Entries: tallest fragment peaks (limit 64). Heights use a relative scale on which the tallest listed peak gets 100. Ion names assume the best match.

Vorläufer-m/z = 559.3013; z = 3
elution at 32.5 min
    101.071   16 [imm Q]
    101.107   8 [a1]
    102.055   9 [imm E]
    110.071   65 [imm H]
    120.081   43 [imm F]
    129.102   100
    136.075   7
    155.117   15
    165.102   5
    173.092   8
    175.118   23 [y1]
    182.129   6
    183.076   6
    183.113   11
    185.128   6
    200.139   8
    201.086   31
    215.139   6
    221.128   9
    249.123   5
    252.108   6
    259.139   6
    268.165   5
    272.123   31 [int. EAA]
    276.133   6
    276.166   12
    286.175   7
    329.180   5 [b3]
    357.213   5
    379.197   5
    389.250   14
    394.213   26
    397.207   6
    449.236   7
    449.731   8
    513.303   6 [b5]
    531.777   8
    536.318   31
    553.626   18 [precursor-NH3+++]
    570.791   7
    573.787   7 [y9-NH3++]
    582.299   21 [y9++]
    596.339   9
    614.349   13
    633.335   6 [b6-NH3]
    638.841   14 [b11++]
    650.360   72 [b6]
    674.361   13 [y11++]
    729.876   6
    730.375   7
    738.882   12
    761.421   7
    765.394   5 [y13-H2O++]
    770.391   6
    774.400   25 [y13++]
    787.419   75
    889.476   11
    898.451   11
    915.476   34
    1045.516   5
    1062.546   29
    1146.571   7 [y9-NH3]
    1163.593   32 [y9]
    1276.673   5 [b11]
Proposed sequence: KEAALHVHKDFQPR [more likely than not, 70%]; alternatively KAEALHVHKDFQPR [less likely, 20%]
Two adjacent residues could be the other way round.
Observed mass: 1674.882 Da

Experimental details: The protease used was trypsin. Acquisition was done on Q Exactive HF-X.